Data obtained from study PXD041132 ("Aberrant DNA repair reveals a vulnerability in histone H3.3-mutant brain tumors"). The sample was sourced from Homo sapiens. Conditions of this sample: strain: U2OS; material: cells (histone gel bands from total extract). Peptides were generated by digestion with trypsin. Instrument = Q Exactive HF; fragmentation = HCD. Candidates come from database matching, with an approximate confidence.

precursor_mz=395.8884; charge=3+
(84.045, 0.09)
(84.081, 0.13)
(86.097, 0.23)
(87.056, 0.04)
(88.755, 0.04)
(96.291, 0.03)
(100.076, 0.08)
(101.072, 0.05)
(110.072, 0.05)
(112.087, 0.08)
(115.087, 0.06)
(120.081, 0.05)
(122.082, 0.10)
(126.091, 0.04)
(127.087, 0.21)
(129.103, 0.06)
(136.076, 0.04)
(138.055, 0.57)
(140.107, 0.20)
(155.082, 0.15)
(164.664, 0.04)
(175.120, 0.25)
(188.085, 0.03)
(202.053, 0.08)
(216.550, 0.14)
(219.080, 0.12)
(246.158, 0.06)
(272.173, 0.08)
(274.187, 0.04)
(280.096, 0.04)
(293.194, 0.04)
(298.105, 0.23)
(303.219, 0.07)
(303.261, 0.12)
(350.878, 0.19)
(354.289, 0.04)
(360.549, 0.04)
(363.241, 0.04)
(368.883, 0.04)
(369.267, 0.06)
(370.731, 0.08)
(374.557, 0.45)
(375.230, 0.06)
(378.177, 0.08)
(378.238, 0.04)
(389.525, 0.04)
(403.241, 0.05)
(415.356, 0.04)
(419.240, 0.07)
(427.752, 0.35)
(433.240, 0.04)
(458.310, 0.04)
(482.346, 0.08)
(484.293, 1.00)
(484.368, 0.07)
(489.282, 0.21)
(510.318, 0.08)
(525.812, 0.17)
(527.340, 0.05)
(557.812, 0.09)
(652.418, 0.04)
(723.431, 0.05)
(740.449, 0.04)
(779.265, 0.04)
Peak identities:
ion	m/z
y1 +R	175.120
y2 +P	272.173
y4 +VR	527.340
y6 +NV	740.449
y6^2	370.731
y7^2 +N	427.752
y8^2 +L	484.293
y9^2 +M[Oxidation]	557.812
b2 +AM[Oxidation]	219.080
y4-NH3	510.318
y6-NH3	723.431
y7-NH3^2	419.240
y9-CH4SO^2	525.812
b2-CH4SO	155.082
p-CH4SO^3	374.557
immonium L/I	86.097
immonium N	87.056
immonium R-NH3	112.087
Candidate peptides:
#1 AM[Oxidation]LNNVVRPR (0.99)
Molecular formula: C49H88N18O14S; Matched intensity: 46%; Bond coverage: 7 of 9; Protein's organism: Homo sapiens; Measured neutral mass: 1184.643 Da; Residues the ladder does not order: N5-V6, V7-R8